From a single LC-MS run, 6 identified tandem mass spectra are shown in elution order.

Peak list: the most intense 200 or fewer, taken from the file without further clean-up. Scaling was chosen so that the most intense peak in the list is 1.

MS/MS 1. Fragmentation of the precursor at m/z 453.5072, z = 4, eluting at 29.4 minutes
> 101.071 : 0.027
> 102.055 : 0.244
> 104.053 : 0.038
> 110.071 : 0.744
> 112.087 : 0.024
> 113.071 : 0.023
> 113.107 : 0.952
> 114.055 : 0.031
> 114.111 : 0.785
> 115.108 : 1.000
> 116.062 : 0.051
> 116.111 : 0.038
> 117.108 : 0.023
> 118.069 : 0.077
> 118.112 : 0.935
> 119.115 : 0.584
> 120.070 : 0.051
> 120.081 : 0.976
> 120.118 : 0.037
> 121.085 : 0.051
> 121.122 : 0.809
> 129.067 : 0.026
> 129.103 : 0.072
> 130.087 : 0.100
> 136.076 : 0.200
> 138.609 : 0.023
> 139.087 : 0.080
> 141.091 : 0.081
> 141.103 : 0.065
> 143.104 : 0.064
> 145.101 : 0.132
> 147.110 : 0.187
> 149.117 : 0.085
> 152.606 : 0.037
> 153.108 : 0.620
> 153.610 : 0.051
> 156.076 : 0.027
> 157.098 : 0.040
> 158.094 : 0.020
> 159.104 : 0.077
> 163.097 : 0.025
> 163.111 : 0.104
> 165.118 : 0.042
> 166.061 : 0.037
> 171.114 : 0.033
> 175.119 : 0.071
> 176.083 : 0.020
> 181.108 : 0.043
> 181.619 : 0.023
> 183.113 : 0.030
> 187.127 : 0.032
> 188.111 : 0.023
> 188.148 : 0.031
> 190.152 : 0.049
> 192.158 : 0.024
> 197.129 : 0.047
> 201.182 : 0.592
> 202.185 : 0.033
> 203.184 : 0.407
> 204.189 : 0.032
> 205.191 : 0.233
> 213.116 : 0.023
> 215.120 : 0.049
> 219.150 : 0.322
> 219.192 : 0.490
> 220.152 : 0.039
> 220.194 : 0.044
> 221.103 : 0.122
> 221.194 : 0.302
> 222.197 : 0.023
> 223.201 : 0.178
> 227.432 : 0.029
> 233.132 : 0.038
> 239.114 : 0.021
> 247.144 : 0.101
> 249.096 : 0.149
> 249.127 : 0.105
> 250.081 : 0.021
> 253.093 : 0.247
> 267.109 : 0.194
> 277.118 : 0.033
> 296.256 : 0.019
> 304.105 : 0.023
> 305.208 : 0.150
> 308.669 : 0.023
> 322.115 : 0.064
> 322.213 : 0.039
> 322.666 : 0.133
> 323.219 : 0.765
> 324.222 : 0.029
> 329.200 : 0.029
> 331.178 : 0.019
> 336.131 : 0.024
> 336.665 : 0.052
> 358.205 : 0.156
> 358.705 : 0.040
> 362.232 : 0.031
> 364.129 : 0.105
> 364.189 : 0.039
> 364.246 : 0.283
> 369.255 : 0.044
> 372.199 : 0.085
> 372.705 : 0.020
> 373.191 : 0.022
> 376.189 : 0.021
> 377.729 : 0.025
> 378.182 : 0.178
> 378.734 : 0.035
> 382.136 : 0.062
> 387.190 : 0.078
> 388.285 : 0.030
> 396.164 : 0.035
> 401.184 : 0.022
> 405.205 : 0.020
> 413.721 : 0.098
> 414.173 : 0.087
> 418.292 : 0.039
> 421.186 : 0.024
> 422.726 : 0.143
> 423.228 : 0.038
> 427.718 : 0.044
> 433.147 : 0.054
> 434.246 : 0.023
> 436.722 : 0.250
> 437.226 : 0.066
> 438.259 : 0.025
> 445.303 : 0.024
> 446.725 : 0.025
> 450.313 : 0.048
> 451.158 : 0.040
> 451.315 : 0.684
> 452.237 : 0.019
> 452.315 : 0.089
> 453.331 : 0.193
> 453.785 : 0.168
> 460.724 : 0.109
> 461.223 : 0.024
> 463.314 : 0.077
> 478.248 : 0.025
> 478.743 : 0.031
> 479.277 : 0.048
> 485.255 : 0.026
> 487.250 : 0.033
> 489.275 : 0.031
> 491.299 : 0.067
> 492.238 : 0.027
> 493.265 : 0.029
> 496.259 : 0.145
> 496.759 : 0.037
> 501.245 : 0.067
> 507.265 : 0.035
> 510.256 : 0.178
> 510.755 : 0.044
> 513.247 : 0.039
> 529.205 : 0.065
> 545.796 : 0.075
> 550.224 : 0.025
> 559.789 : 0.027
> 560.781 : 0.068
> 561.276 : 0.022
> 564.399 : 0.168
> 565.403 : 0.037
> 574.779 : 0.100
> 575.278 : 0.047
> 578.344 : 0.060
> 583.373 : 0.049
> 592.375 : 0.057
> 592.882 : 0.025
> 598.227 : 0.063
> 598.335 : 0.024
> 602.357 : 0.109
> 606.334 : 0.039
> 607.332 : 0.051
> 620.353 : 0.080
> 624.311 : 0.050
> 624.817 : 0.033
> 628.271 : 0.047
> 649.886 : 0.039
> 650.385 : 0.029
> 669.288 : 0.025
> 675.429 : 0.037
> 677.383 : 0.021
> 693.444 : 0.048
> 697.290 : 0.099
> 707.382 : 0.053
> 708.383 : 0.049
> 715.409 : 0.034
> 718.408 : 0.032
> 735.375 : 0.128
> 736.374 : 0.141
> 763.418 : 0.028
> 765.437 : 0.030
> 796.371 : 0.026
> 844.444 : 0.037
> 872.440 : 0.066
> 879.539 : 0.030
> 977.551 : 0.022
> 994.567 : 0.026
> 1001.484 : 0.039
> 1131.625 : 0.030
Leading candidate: (+304.21)-VFEHDSVELK(+304.21), 90%
Monoisotopic mass: 1810.0086 Da
Error: -4.9 ppm
Matched intensity: 35%
Peak annotations:
102.06 imm E
110.07 imm H
113.11 tag reporter
114.11 tag reporter
115.11 tag reporter
116.11 tag reporter
117.11 tag reporter
118.11 tag reporter
119.12 tag reporter
120.12 tag reporter
121.12 tag reporter
305.21 whole tag
451.32 y1
452.32 y1 iso1
489.28 y6-NH3^2
510.26 b6^2
510.76 b6^2 iso1
559.79 b7^2
564.40 y2
565.40 y2 iso1
624.31 b8^2
624.82 b8^2 iso1
675.43 y3-H2O
693.44 y3
879.54 y5
994.57 y6
1131.63 y7

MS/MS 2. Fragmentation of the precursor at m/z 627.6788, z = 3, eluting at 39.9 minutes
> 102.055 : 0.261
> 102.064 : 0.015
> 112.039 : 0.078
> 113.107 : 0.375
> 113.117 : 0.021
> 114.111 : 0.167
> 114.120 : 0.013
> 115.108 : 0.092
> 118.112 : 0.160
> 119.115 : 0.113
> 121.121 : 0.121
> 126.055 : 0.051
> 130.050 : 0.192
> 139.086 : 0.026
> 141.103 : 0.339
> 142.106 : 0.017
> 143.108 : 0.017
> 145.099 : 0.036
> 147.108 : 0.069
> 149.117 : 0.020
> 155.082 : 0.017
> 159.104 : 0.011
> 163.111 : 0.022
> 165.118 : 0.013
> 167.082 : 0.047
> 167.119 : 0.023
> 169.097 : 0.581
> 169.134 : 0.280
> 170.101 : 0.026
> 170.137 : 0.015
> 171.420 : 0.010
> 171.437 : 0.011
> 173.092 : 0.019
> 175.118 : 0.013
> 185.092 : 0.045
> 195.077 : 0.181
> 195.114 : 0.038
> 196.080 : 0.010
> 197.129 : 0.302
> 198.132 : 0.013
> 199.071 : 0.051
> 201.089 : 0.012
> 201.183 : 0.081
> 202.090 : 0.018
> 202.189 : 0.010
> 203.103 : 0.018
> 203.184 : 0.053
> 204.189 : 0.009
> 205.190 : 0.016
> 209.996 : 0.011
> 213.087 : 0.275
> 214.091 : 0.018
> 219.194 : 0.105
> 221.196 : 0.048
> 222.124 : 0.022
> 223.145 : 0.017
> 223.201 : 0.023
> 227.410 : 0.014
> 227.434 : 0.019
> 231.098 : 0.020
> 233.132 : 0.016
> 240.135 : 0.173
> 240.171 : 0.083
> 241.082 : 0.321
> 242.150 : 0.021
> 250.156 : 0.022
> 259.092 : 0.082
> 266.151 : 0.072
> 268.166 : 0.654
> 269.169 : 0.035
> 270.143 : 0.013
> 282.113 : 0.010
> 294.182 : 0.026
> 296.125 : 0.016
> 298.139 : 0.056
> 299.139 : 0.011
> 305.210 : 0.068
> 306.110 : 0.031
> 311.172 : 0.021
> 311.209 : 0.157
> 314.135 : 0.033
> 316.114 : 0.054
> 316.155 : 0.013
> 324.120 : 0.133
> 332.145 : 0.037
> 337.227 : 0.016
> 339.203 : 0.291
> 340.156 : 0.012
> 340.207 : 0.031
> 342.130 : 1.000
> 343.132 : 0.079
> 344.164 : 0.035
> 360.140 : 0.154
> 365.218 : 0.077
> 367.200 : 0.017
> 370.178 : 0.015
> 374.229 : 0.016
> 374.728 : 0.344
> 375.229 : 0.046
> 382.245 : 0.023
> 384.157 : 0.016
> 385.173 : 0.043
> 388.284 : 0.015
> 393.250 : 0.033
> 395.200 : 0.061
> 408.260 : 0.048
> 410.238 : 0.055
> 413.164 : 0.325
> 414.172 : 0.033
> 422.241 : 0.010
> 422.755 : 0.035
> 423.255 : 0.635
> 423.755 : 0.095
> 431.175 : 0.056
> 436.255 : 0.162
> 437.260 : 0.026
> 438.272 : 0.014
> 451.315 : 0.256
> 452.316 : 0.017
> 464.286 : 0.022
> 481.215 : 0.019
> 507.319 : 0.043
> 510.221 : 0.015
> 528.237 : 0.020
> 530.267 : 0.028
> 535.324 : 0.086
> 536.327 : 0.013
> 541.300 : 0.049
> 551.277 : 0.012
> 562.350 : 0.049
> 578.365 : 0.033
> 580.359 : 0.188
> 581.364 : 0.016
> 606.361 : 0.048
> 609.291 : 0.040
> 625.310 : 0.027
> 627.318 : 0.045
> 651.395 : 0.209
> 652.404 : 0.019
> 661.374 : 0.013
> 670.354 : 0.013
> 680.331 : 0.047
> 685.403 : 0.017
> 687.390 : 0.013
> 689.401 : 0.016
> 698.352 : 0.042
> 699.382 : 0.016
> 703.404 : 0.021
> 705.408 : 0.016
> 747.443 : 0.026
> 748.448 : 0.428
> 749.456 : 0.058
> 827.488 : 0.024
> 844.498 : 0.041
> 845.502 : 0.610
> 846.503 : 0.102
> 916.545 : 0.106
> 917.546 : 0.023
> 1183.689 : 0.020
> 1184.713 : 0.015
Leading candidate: (+42.01)-SETAPVAPAVAPPAEK(+304.21), 99%
Monoisotopic mass: 1880.0198 Da
Error: -2.8 ppm
Matched intensity: 77%
Taxon: Capra hircus
Peak annotations:
102.06 a1
113.11 tag reporter
113.12 tag reporter
114.11 tag reporter
114.12 tag reporter
115.11 tag reporter
118.11 tag reporter
119.12 tag reporter
121.12 tag reporter
130.05 b1
141.10 int(AP-CO)
142.11 int(AP-CO) iso1
155.08 int(TA-H2O)
167.12 int(PP-CO)
169.10 int(AP)
169.13 int(PV-CO)
170.10 int(AP) iso1
170.14 int(PV-CO) iso1
173.09 int(TA)
195.11 int(PP)
197.13 int(PV)
198.13 int(PV) iso1
231.10 a2
240.14 int(APA)
241.08 b2-H2O
242.15 int(AVA)
259.09 b2
266.15 int(APP)
268.17 int(APV)
269.17 int(APV) iso1
270.14 int(TAP)
298.14 int(PAE)
299.14 int(PAE) iso1
305.21 whole tag
332.15 a3
339.20 int(APVA)
340.21 int(APVA) iso1
342.13 b3-H2O
343.13 b3-H2O iso1
360.14 b3
365.22 int(PVAP)
374.73 y4^2
375.23 y4^2 iso1
413.16 b4-H2O
414.17 b4-H2O iso1
423.26 y5^2
423.76 y5^2 iso1
431.18 b4
436.26 int(PVAPA)
437.26 int(PVAPA) iso1
451.32 y1
452.32 y1 iso1
510.22 b5-H2O
535.32 int(PVAPAV)
536.33 int(PVAPAV) iso1
562.35 y2-H2O
580.36 y2
581.36 y2 iso1
609.29 b6-H2O
651.40 y3
652.40 y3 iso1
680.33 b7-H2O
748.45 y4
749.46 y4 iso1
827.49 y5-H2O
845.50 y5
846.50 y5 iso1
916.55 y6
917.55 y6 iso1
1183.69 y9

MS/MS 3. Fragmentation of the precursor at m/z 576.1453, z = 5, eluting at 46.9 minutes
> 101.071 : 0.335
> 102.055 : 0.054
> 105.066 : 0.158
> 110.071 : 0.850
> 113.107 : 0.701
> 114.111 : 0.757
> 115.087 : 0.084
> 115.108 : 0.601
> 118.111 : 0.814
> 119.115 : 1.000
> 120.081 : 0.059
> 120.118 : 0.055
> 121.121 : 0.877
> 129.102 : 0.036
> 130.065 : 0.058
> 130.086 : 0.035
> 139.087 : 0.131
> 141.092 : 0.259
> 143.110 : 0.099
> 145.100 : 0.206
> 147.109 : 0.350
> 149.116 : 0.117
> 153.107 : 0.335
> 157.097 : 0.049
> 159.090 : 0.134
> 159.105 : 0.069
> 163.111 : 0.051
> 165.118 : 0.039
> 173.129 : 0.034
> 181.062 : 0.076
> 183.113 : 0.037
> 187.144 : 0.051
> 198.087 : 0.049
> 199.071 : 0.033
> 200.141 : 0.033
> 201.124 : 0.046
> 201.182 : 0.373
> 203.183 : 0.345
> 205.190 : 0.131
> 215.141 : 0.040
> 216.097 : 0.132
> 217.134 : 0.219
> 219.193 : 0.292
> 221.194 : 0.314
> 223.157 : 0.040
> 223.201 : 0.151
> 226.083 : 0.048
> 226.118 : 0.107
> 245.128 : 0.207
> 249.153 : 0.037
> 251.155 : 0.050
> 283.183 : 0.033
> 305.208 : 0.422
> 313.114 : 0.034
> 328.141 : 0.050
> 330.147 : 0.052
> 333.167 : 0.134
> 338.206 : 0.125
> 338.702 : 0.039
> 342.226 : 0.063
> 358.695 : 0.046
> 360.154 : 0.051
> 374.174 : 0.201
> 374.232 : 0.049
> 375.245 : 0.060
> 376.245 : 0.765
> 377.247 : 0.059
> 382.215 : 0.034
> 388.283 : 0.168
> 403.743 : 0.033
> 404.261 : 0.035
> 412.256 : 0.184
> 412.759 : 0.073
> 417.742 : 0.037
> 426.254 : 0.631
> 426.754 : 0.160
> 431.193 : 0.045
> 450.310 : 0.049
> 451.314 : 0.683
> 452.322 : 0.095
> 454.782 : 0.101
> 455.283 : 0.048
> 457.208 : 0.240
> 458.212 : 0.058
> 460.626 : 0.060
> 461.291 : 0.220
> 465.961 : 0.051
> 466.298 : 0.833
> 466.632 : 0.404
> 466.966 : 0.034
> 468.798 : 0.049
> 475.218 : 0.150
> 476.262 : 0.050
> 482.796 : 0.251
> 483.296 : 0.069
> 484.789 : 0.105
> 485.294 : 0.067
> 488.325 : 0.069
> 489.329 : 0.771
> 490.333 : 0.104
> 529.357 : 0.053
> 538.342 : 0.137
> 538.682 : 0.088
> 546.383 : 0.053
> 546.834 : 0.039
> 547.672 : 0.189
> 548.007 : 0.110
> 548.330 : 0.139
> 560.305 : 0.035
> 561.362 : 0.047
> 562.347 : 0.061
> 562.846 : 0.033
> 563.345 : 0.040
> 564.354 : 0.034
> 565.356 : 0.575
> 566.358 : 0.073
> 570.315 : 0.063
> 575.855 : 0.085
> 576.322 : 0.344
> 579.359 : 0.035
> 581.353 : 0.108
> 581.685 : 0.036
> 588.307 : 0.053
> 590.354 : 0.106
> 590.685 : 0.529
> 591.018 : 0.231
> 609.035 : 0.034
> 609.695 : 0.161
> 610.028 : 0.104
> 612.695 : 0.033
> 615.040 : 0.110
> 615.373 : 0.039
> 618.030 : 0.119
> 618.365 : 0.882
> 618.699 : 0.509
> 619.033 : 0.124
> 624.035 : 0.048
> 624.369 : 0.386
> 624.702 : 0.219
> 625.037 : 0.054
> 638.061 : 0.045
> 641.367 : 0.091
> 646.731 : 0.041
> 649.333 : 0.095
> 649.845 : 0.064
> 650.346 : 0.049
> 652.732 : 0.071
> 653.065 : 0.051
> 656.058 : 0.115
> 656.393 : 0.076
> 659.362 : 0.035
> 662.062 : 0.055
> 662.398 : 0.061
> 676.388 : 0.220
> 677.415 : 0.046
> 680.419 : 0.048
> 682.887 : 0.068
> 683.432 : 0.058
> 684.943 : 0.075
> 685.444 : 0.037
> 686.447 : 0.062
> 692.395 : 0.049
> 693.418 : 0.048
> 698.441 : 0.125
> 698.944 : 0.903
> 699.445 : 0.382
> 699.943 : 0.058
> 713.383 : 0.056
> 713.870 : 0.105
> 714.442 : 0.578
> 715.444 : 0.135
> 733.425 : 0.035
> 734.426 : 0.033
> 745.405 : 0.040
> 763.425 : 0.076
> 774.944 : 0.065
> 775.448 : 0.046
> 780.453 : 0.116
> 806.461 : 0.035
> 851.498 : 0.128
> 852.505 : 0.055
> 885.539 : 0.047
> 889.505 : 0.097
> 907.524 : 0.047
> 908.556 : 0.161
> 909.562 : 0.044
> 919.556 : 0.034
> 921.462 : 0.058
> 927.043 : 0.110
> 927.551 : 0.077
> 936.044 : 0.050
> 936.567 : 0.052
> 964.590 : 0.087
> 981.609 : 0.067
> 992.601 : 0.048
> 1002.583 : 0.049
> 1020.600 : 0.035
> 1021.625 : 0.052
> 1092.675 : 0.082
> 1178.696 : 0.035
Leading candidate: (+304.21)-ALPQHLK(+304.21)PFETLLSQNK(+304.21), 99%
Monoisotopic mass: 2875.7052 Da
Error: -5.2 ppm
Matched intensity: 59%
Peak annotations:
101.07 imm Q
102.06 imm E
110.07 imm H
113.11 tag reporter
114.11 tag reporter
115.11 tag reporter
118.11 tag reporter
119.12 tag reporter
120.12 tag reporter
121.12 tag reporter
173.13 int(LS-CO)
183.11 int(LS-H2O)
198.09 int(SQ-H2O)
201.12 int(LS)
216.10 int(SQ)
217.13 int(PF-CO)
226.12 int(PQ)
245.13 int(PF)
283.18 y2^2
305.21 whole tag
338.70 y3-NH3^2
376.25 b1
377.25 b1 iso1
382.22 y4-NH3^2
417.74 b5-NH3^2
426.25 b5^2
426.75 b5^2 iso1
451.31 y1
466.30 b7^3
466.63 b7^3 iso1
466.97 b7^3 iso2
475.22 int(PFET)
476.26 int(LPQH)
482.80 b6^2
483.30 b6^2 iso1
489.33 b2
490.33 b2 iso1
547.67 b9^3
548.01 b9^3 iso1
548.33 y2-NH3
565.36 y2
566.36 y2 iso1
590.69 b10^3
591.02 b10^3 iso1
624.37 b11^3
624.70 b11^3 iso1
625.04 b11^3 iso2
662.06 b12^3
662.40 b12^3 iso1
676.39 y3-NH3
686.45 a4
692.40 y9^2
693.42 y3
698.94 b7^2
699.45 b7^2 iso1
699.94 b7^2 iso2
714.44 b4
715.44 b4 iso1
763.43 y4-NH3
780.45 y4
806.46 int(K(+304.21)PFE)
851.50 b5
852.51 b5 iso1
908.56 int(PQHLK(+304.21))
909.56 int(PQHLK(+304.21)) iso1
927.04 b11-H2O^2
927.55 b11-H2O^2 iso1
936.04 b11^2
964.59 b6
992.60 b12^2

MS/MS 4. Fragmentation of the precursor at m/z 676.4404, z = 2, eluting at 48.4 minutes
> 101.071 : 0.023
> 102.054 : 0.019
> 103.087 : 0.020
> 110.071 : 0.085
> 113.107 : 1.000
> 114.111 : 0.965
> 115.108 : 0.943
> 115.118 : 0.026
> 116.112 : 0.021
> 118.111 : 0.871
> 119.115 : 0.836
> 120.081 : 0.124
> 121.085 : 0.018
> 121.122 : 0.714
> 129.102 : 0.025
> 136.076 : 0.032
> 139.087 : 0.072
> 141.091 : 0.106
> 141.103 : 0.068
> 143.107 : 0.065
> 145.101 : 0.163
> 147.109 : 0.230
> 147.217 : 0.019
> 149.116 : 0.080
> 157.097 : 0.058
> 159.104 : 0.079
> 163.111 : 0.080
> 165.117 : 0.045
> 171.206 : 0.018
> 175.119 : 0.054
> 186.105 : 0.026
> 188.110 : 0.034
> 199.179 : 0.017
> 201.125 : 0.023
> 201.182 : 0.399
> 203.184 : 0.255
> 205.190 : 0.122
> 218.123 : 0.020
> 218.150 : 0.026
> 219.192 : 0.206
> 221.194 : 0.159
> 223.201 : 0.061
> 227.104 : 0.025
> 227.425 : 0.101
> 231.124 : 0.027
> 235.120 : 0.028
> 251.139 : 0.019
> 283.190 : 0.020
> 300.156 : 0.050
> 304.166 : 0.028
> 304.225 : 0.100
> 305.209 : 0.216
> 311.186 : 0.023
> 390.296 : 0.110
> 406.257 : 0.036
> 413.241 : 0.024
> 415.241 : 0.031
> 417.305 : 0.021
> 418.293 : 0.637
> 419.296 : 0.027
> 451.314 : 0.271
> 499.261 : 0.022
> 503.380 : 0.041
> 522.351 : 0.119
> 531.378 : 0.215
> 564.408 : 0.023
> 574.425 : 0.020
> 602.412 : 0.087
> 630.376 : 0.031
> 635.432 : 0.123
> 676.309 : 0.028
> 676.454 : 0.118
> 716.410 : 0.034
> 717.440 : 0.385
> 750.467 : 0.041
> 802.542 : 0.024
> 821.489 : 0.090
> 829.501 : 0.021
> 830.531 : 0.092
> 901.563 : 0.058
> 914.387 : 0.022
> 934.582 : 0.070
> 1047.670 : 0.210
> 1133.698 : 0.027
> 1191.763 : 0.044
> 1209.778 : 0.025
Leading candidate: (+304.21)-LLADLAK(+304.21), 95%
Monoisotopic mass: 1350.8696 Da
Error: -2.5 ppm
Matched intensity: 67%
Taxon: Capra hircus
Peak annotations:
113.11 tag reporter
114.11 tag reporter
115.11 tag reporter
115.12 tag reporter
116.11 tag reporter
118.11 tag reporter
119.12 tag reporter
121.12 tag reporter
305.21 whole tag
390.30 a1
418.29 b1
419.30 b1 iso1
451.31 y1
503.38 a2
522.35 y2
531.38 b2
574.43 a3
602.41 b3
635.43 y3
717.44 b4
750.47 y4
821.49 y5
830.53 b5
901.56 b6
934.58 y6

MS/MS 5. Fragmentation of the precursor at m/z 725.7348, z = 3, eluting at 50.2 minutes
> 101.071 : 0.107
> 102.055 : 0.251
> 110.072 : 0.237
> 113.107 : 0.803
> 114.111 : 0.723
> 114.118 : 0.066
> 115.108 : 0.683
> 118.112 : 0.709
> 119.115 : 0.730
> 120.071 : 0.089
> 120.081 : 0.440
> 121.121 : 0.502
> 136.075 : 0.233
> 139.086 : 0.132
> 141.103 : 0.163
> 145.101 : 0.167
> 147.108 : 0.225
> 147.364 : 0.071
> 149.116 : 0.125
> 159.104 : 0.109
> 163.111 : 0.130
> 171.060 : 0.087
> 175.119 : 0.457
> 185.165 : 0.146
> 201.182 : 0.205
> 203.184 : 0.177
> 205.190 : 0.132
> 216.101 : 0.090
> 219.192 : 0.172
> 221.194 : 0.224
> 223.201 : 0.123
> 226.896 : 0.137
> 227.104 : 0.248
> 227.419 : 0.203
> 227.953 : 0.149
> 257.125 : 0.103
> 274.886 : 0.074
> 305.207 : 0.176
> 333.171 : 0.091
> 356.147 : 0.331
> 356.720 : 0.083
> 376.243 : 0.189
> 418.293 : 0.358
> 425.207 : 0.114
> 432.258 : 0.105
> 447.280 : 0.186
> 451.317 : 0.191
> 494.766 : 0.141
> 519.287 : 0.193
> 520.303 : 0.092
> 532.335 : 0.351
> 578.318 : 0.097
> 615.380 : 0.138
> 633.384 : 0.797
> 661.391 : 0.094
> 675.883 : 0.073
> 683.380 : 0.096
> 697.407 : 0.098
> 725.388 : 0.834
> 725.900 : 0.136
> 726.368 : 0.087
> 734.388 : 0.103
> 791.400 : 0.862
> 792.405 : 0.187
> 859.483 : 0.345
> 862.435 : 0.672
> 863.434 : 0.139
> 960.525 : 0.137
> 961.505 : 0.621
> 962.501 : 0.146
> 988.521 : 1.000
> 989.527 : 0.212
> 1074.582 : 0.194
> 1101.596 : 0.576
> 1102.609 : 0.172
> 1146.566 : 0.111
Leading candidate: (+304.21)-LNTPEELIVAGSQSGSIR, 99%
Monoisotopic mass: 2174.1850 Da
Error: -1.1 ppm
Matched intensity: 64%
Peak annotations:
101.07 imm Q
102.06 imm E
113.11 tag reporter
114.11 tag reporter
114.12 tag reporter
115.11 tag reporter
118.11 tag reporter
119.12 tag reporter
121.12 tag reporter
175.12 y1
227.10 int(PE)
356.15 int(PEE)
418.29 b1
432.26 y4
519.29 y5
532.34 b2
615.38 b3-H2O
633.38 b3
734.39 y7
791.40 y8
792.41 y8 iso1
859.48 b5
862.44 y9
863.43 y9 iso1
960.53 a6
961.51 y10
962.50 y10 iso1
988.52 b6
989.53 b6 iso1
1074.58 y11
1101.60 b7

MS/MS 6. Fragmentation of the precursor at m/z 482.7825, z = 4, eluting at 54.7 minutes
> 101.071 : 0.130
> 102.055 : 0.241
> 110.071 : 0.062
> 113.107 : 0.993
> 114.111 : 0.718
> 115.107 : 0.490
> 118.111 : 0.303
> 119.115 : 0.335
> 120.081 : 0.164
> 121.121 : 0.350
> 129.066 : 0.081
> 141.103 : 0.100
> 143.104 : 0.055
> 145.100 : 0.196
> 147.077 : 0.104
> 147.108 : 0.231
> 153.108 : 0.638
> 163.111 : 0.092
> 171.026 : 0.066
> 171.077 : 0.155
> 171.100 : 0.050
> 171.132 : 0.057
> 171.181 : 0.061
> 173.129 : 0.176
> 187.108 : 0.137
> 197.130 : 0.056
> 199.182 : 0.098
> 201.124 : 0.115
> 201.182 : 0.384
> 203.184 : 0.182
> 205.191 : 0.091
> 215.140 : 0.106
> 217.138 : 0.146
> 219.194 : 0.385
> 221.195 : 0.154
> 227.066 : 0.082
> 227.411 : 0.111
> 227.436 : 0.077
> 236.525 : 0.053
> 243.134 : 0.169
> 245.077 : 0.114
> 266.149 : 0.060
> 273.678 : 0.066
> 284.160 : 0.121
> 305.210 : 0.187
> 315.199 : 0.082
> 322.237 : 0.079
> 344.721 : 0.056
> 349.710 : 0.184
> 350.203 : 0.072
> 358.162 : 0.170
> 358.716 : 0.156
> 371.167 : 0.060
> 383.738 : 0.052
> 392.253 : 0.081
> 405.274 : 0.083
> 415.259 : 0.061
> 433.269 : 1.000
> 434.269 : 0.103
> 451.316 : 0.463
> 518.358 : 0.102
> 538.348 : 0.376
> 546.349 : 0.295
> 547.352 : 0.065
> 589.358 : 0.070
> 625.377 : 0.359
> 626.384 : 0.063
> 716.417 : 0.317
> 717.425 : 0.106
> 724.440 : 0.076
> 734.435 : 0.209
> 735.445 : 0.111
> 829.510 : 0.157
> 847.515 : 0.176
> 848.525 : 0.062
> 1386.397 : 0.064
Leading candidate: (+304.21)-QLTSLLEDVSSK(+304.21), 99%
Monoisotopic mass: 1927.1087 Da
Error: -4.1 ppm
Matched intensity: 56%
Peak annotations:
101.07 imm Q
102.06 imm E
113.11 tag reporter
114.11 tag reporter
115.11 tag reporter
118.11 tag reporter
119.12 tag reporter
121.12 tag reporter
305.21 whole tag
358.16 int(LED)
405.27 a1
433.27 b1
434.27 b1 iso1
451.32 y1
518.36 a2
538.35 y2
546.35 b2
547.35 b2 iso1
625.38 y3
626.38 y3 iso1
716.42 b4-H2O
717.43 b4-H2O iso1
724.44 y4
734.44 b4
829.51 b5-H2O
847.52 b5
848.53 b5 iso1

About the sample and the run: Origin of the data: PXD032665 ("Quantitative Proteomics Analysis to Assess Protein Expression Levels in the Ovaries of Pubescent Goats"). The material is from Capra hircus. The sample: strain: Anhui white goat; material: ovary; itraq mix: prepubertal and pubertal ovaries. Protein cleavage by trypsin. Spectrometer: Q Exactive HF.